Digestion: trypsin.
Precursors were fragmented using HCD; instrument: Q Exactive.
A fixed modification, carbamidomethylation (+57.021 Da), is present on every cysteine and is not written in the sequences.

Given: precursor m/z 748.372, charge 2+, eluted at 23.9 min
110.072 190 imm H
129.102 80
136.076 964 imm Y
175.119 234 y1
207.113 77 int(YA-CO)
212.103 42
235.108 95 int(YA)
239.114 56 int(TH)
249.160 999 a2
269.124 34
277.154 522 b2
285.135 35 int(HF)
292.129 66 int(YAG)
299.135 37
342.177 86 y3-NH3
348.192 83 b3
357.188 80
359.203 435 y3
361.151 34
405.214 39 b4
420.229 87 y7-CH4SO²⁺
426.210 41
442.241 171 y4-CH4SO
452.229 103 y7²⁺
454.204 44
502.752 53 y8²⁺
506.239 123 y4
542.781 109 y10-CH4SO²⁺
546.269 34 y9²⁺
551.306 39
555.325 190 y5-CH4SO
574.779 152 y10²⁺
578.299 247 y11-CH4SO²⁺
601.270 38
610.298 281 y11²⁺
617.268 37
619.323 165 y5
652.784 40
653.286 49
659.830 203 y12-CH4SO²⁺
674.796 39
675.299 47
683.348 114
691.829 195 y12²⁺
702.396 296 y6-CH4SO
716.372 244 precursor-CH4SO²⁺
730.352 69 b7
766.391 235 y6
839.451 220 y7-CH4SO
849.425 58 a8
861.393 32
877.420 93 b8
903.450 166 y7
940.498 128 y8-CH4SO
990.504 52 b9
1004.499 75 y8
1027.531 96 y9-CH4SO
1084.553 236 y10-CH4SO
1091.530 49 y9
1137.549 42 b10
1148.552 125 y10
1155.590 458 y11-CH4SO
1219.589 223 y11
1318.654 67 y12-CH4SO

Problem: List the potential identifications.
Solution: IYAGSTHFLM[+15.9949]PSR (confidence 99%)

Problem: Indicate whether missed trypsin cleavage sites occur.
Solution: No, none.

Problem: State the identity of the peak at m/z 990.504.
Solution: The ion observed at m/z 990.504 is b9. It represents the first 9 residues (IYAGSTHFL), charge 1+.

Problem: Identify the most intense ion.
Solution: m/z 249.160 represents a2, namely the first 2 residues (IY), charge 1+, minus CO.

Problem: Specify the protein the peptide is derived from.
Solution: Glycogen synthase (glgA, B5YA13, Coprothermobacter proteolyticus), residues 355 to 367.